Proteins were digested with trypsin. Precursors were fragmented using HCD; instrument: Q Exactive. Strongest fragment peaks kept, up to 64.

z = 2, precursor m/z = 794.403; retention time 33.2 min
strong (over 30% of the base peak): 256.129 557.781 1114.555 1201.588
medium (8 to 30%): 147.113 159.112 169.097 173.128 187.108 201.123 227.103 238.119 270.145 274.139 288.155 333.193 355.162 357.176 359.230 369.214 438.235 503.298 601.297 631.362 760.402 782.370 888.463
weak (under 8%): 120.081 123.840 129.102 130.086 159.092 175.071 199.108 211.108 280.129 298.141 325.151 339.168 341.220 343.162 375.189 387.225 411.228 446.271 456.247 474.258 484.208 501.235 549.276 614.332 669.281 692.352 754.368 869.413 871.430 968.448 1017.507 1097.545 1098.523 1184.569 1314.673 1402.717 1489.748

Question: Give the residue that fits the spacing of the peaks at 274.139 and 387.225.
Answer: The interval measures 113.086 and matches leucine or isoleucine (L/I), residue mass 113.084.

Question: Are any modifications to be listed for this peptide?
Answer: None.

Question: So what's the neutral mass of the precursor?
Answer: With 1.00728 as the proton mass, (m/z − 1.00728) × 2 = 1586.791 Da.

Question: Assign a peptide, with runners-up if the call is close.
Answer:
1. VSSLSPEQEQGLWK - very strong, 99%

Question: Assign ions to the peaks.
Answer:
* 147.113 = y_1
* 333.193 = y_2
* 503.298 = y_4
* 631.362 = y_5
* 760.402 = y_6
* 888.463 = y_7
* 1017.507 = y_8
* 1114.555 = y_9
* 557.781 = y_9 2+
* 1201.588 = y_10
* 601.297 = y_10 2+
* 1314.673 = y_11
* 187.108 = b_2
* 274.139 = b_3
* 387.225 = b_4
* 474.258 = b_5
* 129.102 = y_1-H2O
* 130.086 = y_1-NH3
* 614.332 = y_5-NH3
* 871.430 = y_7-NH3
* 1184.569 = y_10-NH3
* 692.352 = y_12-H2O 2+
* 169.097 = b_2-H2O
* 256.129 = b_3-H2O
* 369.214 = b_4-H2O
* 456.247 = b_5-H2O
* 159.112 = a_2
* 359.230 = a_4
* 173.128 = internal-SL-CO
* 175.071 = internal-SS
* 199.108 = internal-PE-CO
* 201.123 = internal-SL
* 227.103 = internal-PE
* 270.145 = internal-SSL-H2O
* 288.155 = internal-SSL
* 355.162 = internal-PEQ
* 375.189 = internal-SSLS
* 484.208 = internal-PEQE
* 669.281 = internal-PEQEQG
* 159.092 = immonium W

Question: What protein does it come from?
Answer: Protein FAM76B (Fam76b, Q80XP8), residues 189 to 202.

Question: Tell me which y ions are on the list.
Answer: y1, y2, y4, y5, y6, y7, y8, y9, y10 and y11.

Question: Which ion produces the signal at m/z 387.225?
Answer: Ion b_4 is the peak at m/z 387.225: the first 4 residues (VSSL), charge 1+.

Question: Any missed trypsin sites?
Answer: No, none.